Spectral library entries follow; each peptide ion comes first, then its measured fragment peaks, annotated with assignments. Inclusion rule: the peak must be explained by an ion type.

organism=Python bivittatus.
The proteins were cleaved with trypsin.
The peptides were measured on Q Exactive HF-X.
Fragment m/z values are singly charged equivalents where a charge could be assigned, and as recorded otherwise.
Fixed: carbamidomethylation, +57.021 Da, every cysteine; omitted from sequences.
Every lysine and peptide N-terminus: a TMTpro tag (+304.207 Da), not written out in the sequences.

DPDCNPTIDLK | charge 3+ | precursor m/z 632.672
171.11=20 "internal PT-CO" | 181.10=26 "internal PT-H2O" | 199.11=17 "internal PT" | 305.21=17 "intact tag" | 420.24=100 "b1"
427.22=15 "internal PTID" | 451.32=89 "y1" | 517.29=11 "b2" | 564.40=54 "y2" | 679.43=82 "y3"
764.36=9 "a4" | 792.35=31 "b4" | 792.52=32 "y4" | 878.40=10 "a5" | 893.56=10 "y5"
906.39=75 "b5" | 990.62=13 "y6" | 1086.48=8 "b7-H2O"
Posterior probability: 0.99